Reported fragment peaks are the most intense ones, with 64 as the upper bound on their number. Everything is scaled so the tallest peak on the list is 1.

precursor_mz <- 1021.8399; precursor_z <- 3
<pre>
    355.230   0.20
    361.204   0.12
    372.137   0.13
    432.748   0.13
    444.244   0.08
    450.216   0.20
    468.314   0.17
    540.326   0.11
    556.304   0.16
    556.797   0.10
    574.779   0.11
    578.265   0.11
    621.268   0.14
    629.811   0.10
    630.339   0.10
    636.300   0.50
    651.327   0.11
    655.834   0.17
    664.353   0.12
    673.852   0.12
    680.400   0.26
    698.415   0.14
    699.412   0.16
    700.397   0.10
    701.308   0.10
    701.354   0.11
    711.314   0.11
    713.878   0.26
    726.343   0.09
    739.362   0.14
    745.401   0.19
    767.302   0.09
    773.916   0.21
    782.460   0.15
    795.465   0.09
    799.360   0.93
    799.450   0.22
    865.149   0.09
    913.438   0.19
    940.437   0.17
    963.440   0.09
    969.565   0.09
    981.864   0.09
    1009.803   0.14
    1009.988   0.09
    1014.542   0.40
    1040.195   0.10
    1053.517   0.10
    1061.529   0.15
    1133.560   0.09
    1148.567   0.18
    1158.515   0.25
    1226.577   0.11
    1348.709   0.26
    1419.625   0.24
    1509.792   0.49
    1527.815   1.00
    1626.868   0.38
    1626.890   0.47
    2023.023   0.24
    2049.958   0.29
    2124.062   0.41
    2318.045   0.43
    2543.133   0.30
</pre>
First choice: ILQLTETTNPFSVTVFNDMLYWSDTK
Posterior probability: 90%
Chemical formula: C140H211N31O44S | Monoisotopic mass: 3062.4947 Da | Explained intensity: 40% | Cleavages seen: 10 of 25 | Measured neutral mass: 3062.498 Da
Assignments: 1527.815: b14-H2O, 799.360: y6, 636.300: y5, 1014.542: b9, 1626.868: b15-H2O, 2049.958: y17, 680.400: b6-H2O, 1158.515: y9, 1419.625: y11, 799.450: b7, 450.216: y4, 355.230: b3, 468.314: b4, 698.415: b6, 701.308: y11-H2O++

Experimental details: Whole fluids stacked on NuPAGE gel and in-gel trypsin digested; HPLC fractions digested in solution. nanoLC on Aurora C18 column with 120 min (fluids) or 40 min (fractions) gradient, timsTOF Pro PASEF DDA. For digestion, trypsin was used. Run on timsTOF Pro.